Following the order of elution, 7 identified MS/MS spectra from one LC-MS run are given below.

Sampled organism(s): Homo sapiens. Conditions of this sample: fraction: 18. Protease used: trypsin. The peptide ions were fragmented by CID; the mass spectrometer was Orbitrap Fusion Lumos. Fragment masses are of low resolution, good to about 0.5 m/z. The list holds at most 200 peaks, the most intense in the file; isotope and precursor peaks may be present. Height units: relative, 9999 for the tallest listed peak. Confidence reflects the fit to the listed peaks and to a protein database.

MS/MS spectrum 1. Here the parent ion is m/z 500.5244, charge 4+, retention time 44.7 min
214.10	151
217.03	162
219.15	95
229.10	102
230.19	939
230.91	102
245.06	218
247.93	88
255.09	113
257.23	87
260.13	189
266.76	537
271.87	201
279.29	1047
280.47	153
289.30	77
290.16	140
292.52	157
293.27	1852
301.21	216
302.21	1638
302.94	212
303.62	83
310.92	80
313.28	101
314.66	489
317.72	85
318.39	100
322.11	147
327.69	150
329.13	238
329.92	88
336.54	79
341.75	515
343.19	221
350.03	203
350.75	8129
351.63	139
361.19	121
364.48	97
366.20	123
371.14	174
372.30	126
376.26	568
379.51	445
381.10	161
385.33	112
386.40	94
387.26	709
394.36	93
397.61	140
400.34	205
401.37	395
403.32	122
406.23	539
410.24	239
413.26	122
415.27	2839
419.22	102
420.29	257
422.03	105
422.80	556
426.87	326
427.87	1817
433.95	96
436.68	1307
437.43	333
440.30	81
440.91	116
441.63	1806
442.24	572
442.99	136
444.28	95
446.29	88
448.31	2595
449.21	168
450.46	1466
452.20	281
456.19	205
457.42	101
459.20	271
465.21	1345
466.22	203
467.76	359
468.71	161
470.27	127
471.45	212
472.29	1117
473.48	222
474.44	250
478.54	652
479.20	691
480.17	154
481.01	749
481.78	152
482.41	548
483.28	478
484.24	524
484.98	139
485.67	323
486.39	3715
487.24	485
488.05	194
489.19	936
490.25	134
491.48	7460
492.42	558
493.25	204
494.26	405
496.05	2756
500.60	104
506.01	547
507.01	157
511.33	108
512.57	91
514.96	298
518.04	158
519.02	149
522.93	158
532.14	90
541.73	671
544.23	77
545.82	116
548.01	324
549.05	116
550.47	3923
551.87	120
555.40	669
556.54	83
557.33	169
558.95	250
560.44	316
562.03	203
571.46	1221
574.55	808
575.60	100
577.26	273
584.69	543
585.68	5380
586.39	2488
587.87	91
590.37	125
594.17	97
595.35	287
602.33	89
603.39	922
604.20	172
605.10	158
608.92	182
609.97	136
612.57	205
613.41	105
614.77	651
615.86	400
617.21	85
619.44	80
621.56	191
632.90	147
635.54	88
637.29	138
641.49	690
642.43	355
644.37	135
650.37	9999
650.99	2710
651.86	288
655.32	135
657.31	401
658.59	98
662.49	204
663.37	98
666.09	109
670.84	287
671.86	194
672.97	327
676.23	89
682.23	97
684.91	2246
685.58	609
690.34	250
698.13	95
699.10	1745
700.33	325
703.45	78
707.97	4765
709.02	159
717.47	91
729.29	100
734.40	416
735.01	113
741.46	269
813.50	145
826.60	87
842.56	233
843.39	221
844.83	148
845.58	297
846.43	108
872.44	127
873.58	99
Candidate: (+229.16)-AFHN(+0.98)EAQVNPERK(+229.16) (confidence 90%)
Precursor error: -0.2 ppm; Intensity explained: 43%; Backbone bonds with an ion: 9 of 12; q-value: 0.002; Organism: Homo sapiens
Labelled peaks:
650.37: y9 2+
350.75: b4 2+
585.68: y8 2+
707.97: y10 2+
550.47: y7 2+
486.39: y6 2+
415.27: b5 2+
496.05: precursor-H2O 4+
448.31: b2
293.27: b3 2+
699.10: y10-H2O 2+
436.68: y5 2+
472.29: y10 3+
376.26: y1
301.21: b1
449.21: b2 isotope

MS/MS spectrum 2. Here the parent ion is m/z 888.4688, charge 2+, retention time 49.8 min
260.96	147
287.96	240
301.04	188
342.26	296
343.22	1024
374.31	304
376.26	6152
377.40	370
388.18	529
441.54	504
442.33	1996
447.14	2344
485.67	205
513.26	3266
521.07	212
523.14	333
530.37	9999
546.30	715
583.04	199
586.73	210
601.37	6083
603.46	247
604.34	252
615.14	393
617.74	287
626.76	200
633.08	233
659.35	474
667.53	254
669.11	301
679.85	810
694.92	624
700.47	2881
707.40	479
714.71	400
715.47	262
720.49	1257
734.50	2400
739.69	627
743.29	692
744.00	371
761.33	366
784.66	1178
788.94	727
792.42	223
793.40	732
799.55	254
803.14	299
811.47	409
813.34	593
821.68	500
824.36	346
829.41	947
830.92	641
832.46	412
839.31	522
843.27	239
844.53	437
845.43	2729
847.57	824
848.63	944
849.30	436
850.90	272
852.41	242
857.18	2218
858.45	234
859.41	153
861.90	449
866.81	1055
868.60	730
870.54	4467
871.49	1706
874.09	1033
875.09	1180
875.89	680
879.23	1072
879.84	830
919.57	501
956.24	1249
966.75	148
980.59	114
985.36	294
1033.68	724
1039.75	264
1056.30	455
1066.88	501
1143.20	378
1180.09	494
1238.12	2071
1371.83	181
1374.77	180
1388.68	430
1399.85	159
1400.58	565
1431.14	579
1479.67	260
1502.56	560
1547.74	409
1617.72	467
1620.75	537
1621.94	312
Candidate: (+229.16)-GTPEENQASWAK(+229.16) (confidence 99%)
Precursor error: -1.4 ppm; Intensity explained: 21%; Backbone bonds with an ion: 7 of 11; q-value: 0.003; Organism: Homo sapiens; Peptide ends: one end was not made by the enzyme
Labelled peaks:
376.26: y1
447.14: y2
857.18: b6
720.49: y4
879.23: precursor-H2O 2+
829.41: a6
743.29: b5
694.92: y10 2+
1400.58: b11
388.18: b2
839.31: b6-H2O
919.57: y6
1056.30: b8
1388.68: y10
377.40: y1 isotope
985.36: b7

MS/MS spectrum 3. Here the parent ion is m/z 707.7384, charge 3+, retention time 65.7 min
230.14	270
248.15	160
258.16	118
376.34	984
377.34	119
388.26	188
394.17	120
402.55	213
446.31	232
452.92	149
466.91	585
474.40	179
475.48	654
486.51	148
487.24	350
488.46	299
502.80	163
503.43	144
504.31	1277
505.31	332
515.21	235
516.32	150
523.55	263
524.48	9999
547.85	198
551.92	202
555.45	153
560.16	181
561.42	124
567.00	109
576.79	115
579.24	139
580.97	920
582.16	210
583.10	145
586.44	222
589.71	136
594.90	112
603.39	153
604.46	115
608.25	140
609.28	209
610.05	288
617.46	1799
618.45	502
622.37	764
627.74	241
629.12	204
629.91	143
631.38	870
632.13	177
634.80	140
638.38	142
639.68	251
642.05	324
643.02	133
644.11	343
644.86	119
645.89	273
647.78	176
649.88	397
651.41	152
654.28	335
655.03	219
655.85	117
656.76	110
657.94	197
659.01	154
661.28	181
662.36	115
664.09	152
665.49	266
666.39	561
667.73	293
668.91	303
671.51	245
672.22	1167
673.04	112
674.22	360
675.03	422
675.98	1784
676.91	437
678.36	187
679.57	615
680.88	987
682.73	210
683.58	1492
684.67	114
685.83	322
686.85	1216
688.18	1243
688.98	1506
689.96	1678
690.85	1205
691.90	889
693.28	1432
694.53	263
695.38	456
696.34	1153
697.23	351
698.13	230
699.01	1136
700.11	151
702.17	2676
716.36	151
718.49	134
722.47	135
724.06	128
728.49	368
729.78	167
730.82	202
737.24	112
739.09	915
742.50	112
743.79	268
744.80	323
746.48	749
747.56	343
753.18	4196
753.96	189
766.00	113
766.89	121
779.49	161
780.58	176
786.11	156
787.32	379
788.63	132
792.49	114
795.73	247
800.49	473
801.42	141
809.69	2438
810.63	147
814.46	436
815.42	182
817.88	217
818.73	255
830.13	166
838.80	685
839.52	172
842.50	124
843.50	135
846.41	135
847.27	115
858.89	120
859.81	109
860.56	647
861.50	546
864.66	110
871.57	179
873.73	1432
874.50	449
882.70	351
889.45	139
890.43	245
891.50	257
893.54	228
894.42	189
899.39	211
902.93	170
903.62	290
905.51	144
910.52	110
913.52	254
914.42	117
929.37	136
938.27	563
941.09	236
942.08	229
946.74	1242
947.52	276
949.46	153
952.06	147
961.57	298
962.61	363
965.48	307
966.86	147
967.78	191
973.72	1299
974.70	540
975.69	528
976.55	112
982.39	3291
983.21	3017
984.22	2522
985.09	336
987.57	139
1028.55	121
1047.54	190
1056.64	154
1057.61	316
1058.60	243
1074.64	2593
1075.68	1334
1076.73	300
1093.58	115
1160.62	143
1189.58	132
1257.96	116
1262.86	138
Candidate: (+229.16)-SEK(+229.16)EN(+0.98)LTNELQK(+229.16) (confidence 95%)
Precursor error: +0.0 ppm; Intensity explained: 32%; Backbone bonds with an ion: 8 of 11; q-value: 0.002; Organism: Homo sapiens
Labelled peaks:
524.48: b5 2+
753.18: b9 2+
1074.64: y7
809.69: b10 2+
617.46: y3
873.73: b11 2+
1075.68: y7 isotope
504.31: y2
376.34: y1
580.97: b6 2+
631.38: b7 2+
746.48: y4
860.56: y5
618.45: y3 isotope
728.49: y4-H2O
747.56: y4 isotope
505.31: y2 isotope
961.57: y6
446.31: b2
377.34: y1 isotope

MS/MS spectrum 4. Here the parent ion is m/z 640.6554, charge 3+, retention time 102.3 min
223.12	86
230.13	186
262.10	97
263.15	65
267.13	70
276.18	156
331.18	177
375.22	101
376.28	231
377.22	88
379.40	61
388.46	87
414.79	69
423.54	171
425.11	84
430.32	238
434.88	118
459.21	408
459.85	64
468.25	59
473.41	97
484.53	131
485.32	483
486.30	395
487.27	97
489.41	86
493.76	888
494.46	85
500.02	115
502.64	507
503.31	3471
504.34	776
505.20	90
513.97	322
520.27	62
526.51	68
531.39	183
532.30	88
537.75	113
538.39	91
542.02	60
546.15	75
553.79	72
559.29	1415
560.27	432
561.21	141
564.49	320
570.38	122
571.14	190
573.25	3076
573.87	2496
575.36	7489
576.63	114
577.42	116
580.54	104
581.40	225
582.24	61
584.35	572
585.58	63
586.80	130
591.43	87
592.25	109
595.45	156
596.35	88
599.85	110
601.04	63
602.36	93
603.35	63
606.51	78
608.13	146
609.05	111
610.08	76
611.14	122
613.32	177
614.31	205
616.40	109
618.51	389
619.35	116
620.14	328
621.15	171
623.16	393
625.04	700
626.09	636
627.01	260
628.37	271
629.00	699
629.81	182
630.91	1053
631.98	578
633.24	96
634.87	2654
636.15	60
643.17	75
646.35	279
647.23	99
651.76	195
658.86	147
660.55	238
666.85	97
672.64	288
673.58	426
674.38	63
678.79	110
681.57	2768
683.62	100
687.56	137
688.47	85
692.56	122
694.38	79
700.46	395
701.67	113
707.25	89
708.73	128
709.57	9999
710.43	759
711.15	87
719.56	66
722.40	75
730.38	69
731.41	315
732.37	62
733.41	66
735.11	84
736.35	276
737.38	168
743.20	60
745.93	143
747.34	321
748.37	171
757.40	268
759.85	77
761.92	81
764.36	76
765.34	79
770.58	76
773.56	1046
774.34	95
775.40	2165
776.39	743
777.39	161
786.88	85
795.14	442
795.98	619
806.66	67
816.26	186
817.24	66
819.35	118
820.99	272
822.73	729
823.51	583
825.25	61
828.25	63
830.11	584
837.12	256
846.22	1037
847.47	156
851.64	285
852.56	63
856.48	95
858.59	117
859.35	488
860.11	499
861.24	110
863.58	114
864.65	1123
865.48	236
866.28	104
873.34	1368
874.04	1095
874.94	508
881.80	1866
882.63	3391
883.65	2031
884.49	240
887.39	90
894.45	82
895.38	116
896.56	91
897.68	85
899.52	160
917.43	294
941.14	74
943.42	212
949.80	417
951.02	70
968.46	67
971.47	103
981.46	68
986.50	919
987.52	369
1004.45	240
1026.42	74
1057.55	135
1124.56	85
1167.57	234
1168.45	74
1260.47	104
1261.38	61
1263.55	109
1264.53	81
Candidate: (+229.16)-TVESEAASYLDQISR + a sodium ion in place of a proton (+21.982 Da) (site open) (confidence 90%)
Organism: Homo sapiens
Labelled peaks:
709.57: b11 2+
575.36: b9-H2O 2+
503.31: y4
573.25: y10 2+
681.57: y12 2+
634.87: precursor-H2O 3+
775.40: b5
559.29: b3
873.34: b14 2+
864.65: b14-H2O 2+
773.56: b12 2+
846.22: b6
986.50: b8-H2O or y8-NH3
504.34: y4 isotope
776.39: b5 isotope
584.35: b9 2+
485.32: y4-H2O
560.27: b3 isotope
917.43: b7
646.35: b4
736.35: y6-NH3
628.37: b4-H2O
757.40: b5-H2O
1004.45: b8
430.32: b2
1167.57: b9
737.38: y6-NH3 isotope
647.23: b4 isotope
1168.45: b9 isotope

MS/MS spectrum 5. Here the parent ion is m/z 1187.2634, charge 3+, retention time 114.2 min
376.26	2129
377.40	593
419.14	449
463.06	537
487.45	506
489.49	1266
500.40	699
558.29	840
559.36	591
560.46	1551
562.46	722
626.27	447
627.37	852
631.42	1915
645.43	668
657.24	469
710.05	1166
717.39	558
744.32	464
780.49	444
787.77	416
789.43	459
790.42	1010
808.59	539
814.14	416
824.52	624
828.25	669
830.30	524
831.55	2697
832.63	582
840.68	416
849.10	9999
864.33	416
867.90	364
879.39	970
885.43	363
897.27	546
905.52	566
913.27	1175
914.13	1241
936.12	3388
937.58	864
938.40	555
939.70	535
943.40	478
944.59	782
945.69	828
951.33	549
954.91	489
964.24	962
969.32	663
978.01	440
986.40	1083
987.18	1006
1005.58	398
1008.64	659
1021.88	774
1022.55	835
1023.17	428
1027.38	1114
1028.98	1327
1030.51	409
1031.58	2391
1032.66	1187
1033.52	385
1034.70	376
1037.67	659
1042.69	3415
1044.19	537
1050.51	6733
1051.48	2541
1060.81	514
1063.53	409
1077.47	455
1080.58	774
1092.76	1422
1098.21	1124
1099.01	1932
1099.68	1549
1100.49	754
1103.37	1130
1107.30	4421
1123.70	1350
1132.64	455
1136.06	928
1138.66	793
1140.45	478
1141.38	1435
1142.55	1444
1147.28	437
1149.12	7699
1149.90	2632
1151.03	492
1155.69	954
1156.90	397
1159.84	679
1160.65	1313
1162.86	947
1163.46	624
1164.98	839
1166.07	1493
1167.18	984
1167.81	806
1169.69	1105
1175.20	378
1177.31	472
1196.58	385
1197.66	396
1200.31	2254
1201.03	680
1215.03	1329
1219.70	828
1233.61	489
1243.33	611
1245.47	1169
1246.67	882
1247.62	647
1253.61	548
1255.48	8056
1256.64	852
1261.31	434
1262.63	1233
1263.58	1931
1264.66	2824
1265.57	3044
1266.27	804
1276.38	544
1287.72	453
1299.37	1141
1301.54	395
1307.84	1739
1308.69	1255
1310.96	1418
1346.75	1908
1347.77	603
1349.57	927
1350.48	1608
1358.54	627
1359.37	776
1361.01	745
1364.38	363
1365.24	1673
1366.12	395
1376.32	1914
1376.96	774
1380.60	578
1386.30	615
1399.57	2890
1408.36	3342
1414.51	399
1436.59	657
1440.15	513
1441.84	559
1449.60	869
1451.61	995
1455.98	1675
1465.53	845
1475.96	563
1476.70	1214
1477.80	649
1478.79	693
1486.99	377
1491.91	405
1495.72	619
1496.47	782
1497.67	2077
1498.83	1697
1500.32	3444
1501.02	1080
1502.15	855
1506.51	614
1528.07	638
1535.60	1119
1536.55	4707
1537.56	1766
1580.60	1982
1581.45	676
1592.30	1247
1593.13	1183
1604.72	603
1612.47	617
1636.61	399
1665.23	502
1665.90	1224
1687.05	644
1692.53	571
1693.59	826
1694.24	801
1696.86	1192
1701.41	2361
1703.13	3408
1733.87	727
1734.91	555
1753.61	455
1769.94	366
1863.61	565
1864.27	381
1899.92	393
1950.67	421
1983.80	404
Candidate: (+229.16)-GLSASYLEPDRYDEEEEGEESISLAAIK(+229.16) selected as M+1 (confidence 99%)
Intensity explained: 42%; Backbone bonds with an ion: 21 of 27; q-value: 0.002; Organism: Homo sapiens
Labelled peaks:
849.10: b13 2+
1255.48: y20 2+ or b20-H2O 2+
1149.12: y18 2+
1050.51: b8
1536.55: y25 2+
1107.30: b17 2+
1500.32: b25 2+
1042.69: b16 2+
1408.36: b23 2+
1264.66: b20 2+
831.55: y6
1051.48: b8 isotope
1031.58: y8
1200.31: b19 2+
376.26: y1
1580.60: y26 2+
631.42: y4
1376.32: y22 2+
1346.75: y11
560.46: y3
1160.65: y9
489.49: y2
1592.30: b27 2+
1262.63: b10
1696.86: b13
1032.66: y8 isotope
913.27: b14 2+
710.05: b11 2+
1098.21: b17-H2O 2+
1535.60: b26 2+
790.42: b6-H2O
627.37: b5-H2O
558.29: b4
1022.55: a8
944.59: y7
1733.87: y14
1604.72: y13
1347.77: y11 isotope
377.40: y1 isotope
832.63: y6 isotope
1734.91: y14 isotope

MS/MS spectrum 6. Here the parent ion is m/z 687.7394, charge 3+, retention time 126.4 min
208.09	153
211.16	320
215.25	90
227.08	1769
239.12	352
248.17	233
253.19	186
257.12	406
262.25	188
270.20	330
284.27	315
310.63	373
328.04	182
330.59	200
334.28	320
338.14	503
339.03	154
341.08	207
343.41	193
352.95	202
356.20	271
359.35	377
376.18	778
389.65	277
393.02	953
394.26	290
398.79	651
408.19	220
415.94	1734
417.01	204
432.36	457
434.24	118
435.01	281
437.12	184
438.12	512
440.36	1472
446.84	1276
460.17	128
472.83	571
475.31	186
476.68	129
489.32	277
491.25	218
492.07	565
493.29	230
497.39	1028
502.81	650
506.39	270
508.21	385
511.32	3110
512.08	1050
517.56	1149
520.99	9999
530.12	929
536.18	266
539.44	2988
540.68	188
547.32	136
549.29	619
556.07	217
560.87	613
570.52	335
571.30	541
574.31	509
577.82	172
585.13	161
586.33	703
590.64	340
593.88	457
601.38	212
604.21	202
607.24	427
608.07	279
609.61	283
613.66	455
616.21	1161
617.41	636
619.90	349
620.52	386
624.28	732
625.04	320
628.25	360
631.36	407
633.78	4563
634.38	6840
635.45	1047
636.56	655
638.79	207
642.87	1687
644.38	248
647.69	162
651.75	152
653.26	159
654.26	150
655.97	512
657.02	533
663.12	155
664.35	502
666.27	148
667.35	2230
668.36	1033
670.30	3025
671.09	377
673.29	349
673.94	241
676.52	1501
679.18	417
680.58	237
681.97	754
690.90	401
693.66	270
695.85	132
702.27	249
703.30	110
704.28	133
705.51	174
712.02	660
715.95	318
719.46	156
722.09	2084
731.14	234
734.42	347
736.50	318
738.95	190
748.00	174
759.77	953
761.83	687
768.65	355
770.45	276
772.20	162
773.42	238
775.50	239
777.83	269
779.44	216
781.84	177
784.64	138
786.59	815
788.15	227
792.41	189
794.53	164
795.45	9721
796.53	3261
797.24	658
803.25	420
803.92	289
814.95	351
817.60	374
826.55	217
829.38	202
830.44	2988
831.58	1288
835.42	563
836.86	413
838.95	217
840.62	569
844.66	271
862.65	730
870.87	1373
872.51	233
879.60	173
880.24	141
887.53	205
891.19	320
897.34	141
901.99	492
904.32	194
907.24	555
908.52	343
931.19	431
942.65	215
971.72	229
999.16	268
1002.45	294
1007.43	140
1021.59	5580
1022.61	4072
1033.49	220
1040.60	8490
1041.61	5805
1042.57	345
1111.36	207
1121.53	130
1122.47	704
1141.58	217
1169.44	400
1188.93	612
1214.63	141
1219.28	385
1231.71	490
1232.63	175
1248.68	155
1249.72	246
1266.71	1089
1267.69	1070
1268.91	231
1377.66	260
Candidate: (+229.16)-PLVQQPEPLPIQVAFR (confidence 99%)
Precursor error: -1.0 ppm; Intensity explained: 50%; Backbone bonds with an ion: 8 of 15; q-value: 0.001; Organism: Homo sapiens
Labelled peaks:
520.99: y9 2+
795.45: b5
1040.60: y9
1041.61: y9 isotope
1021.59: b7
633.78: y11 2+
1022.61: b7 isotope
796.53: b5 isotope
511.32: a3
539.44: b3
830.44: y7
667.35: b4
415.94: y7 2+
440.36: b2
870.87: b14 2+
831.58: y7 isotope
446.84: b6 2+
616.21: b9 2+
1266.71: y11
1267.69: y11 isotope
668.36: b4 isotope
1231.71: b9
1232.63: b9 isotope

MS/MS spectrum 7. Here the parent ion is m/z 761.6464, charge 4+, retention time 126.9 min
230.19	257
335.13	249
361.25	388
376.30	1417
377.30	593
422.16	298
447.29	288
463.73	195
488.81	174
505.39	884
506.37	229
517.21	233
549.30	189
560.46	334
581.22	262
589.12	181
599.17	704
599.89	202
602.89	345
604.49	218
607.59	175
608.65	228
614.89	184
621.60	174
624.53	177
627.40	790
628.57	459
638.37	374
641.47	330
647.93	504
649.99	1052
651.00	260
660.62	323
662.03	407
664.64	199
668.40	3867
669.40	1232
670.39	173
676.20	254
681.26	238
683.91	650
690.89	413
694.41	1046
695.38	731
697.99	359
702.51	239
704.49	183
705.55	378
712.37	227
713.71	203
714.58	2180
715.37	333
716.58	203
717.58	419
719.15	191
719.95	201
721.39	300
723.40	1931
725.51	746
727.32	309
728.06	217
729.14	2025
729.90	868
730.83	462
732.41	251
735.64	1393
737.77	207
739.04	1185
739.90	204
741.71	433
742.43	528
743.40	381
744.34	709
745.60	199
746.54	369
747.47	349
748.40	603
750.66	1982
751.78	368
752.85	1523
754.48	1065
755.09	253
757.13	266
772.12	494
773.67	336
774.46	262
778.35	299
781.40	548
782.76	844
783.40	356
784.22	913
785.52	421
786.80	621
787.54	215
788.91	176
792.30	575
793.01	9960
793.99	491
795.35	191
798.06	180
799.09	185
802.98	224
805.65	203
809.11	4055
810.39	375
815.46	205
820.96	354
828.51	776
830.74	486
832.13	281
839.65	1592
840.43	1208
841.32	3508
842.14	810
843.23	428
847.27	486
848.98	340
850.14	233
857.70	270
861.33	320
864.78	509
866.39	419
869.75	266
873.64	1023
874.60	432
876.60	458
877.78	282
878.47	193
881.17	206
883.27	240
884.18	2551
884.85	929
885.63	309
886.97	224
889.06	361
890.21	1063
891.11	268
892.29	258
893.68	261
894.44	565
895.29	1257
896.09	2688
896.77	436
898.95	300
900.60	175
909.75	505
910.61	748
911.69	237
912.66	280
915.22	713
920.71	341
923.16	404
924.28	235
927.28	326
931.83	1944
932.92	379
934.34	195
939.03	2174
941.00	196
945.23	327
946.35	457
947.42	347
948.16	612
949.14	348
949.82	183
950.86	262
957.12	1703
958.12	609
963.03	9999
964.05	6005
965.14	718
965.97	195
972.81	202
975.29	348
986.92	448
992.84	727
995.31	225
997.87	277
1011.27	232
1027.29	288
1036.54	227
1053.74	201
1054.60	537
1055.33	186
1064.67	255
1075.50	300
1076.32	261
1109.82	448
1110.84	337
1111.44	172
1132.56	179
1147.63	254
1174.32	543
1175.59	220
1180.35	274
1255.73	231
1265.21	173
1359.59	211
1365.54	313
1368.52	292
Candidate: (+229.16)-MYGISLC(+57.02)QAILDETK(+229.16)GDYEK(+229.16) plus a sodium ion in place of a proton (+21.982 Da), site not determined (confidence 90%)
Organism: Homo sapiens
Labelled peaks:
809.11: b12 2+
668.40: y3
896.09: y11 2+
714.58: y8 2+
931.83: y12 2+
839.65: y10 2+
376.30: y1
895.29: y19 3+
669.40: y3 isotope
649.99: y7 2+
694.41: b4
873.64: b13 2+
784.22: y16 3+
505.39: y2
894.44: b6
781.40: b5
1054.60: b7
361.25: b1
783.40: y4
581.22: b3